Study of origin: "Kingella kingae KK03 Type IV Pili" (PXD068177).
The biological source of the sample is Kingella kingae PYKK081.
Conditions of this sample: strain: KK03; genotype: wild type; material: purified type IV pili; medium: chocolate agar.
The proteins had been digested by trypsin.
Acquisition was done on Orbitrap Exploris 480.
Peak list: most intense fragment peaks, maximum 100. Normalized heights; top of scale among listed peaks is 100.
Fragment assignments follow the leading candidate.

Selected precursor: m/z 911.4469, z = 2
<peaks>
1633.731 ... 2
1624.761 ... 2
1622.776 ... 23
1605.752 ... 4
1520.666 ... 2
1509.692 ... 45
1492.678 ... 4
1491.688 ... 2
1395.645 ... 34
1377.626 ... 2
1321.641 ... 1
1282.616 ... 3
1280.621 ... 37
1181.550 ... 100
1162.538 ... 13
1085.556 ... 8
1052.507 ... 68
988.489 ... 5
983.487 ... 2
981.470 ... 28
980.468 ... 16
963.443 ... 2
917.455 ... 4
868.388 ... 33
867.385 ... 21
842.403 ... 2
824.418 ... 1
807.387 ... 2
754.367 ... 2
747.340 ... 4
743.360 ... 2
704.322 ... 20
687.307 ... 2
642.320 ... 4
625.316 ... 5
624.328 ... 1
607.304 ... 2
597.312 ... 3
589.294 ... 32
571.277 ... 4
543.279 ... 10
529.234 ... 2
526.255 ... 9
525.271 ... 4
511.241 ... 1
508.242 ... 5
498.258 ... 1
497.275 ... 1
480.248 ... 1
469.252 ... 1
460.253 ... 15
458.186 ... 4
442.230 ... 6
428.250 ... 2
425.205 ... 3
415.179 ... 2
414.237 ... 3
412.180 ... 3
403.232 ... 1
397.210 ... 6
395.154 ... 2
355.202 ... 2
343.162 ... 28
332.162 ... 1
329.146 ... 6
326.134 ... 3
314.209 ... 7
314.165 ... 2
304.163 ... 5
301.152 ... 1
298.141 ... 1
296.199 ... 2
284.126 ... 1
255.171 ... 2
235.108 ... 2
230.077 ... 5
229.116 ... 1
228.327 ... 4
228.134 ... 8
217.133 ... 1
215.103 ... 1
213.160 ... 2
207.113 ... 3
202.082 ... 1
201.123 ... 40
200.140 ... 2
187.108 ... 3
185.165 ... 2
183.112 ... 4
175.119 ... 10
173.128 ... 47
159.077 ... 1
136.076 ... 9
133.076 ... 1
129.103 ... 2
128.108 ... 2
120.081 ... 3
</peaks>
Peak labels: 175.119: y1; 304.163: y2; 403.232: y3; 460.253: y4; 589.294: y5; 704.322: y6; 867.385: y7; 980.468: y8; 526.255: y9++; 201.123: b2; 314.209: b3; 428.250: b4; 543.279: b5; 963.443: y8-NH3; 1162.538: y10-H2O; 1377.626: y12-NH3; 183.112: b2-H2O; 296.199: b3-H2O; 525.271: b5-H2O; 625.316: b6-NH3; 754.367: b7-NH3; 824.418: b8-H2O; 173.128: a2; 329.146: internal NDV; 343.162: internal LND; 415.179: internal DVEA; 442.230: internal VLND; 458.186: internal NDVE; 136.076: imm. Y
First choice: TVLNDVEALYDEGVER (0.99)
Mods: none
Precursor mass error: +0.0 ppm
Share of listed intensity explained: 38%
Protein match: Bacterial protein of uncharacterized function (DUF883) (NCTC10529_00029, A0AAX2J273)
Position in protein: 18-33
Organism: Kingella kingae
Residues whose order the peaks leave open: T1-V2, V6-E7